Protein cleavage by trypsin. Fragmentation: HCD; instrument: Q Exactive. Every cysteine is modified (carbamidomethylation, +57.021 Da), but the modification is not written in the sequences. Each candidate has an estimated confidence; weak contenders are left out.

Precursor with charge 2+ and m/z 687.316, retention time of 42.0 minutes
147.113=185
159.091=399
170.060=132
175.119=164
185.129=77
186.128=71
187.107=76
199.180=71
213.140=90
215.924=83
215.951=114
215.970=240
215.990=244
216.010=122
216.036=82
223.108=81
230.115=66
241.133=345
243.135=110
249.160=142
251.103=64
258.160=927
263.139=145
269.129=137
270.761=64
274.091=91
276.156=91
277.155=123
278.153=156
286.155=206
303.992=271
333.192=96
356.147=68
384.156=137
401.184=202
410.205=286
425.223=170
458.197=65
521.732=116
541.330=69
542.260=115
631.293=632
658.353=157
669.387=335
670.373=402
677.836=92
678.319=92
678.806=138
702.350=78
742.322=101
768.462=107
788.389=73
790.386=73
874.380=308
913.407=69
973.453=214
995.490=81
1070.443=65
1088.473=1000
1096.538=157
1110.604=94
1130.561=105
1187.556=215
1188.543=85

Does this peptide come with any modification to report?
No, there is none to report.

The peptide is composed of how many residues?
Residue count: 11.

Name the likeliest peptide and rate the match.
1. WVDVNEPEEEK	confident, 99%

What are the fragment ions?
147.113 -> y1 | 159.091 -> Imm-W | 258.160 -> a2 | 276.156 -> y2 | 286.155 -> b2 | 356.147 -> int. EPE | 401.184 -> b3 | 631.293 -> y5 | 678.319 -> precursor-H2O++ | 678.806 -> precursor-NH3++ | 742.322 -> y6-H2O | 874.380 -> y7 | 973.453 -> y8 | 1088.473 -> y9 | 1187.556 -> y10

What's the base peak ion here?
Peak m/z 1088.473 -> y9: the last 9 residues (DVNEPEEEK), charge 1+.

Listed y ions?
y1, y2, y5, y7, y8, y9 and y10.

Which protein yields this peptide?
Protein transport protein sec16 (SEC16A, F1N6K7), residues 2116 to 2126.

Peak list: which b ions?
b2 and b3.